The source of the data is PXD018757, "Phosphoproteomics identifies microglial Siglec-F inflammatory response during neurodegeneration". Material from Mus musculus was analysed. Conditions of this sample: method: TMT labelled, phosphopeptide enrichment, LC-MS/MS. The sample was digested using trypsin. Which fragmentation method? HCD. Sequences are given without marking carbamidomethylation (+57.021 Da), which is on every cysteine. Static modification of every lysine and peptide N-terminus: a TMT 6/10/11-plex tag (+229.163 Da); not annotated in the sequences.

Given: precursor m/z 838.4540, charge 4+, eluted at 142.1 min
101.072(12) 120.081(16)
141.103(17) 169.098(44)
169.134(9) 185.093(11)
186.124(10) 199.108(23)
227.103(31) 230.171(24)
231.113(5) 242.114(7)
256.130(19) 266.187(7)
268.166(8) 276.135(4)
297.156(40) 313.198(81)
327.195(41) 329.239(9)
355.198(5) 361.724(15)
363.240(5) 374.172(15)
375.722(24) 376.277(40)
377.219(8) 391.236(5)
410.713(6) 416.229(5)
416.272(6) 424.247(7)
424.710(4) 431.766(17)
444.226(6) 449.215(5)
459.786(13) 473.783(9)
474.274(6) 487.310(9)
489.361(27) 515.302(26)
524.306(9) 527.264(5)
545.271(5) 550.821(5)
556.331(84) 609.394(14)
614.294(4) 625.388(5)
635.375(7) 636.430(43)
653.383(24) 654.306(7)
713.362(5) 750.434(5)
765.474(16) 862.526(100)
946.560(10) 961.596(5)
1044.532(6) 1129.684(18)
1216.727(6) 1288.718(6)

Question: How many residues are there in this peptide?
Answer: Peptide length = 28 residues.

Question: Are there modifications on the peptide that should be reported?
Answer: Yes - phosphorylation on S4.

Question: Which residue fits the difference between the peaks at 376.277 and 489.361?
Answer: A residue mass of 113.084, that of leucine or isoleucine (L/I), matches the observed gap of 113.084.

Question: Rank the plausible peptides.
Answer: {"VSAS(+79.97)PPPVTASTPAQFTSVSPAVPEFLK": "99%"}

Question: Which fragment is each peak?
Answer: {"imm. Q": 101.072, "imm. F": 120.081, "internal-PA-28": 141.103, "internal-PA": 169.098, "internal-SP": 185.093, "internal-TP": 199.108, "internal-PE": 227.103, "whole tag": 230.171, "internal-SPA": 256.130, "internal-PAV": 268.166, "internal-QF": 276.135, "internal-PAQ": 297.156, "b1": 329.239, "internal-VSPA": 355.198, "internal-PEF": 374.172, "y1": 376.277, "internal-PPPV": 391.236, "b2": 416.272, "y5(2+)": 431.766, "internal-PAQF": 444.226, "b3": 487.310, "y2": 489.361, "internal-PAQFT": 545.271, "b4-98": 556.331, "y3": 636.430, "b5-98": 653.383, "b4": 654.306, "b6-98": 750.434, "y4": 765.474, "y5": 862.526, "b8-98": 946.560, "y6": 961.596, "b8": 1044.532, "y8": 1129.684, "y9": 1216.727}

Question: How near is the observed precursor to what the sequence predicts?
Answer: Calculation gives m/z 838.4477, hence an error of +7.5 ppm.

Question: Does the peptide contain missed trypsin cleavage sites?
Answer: There are none.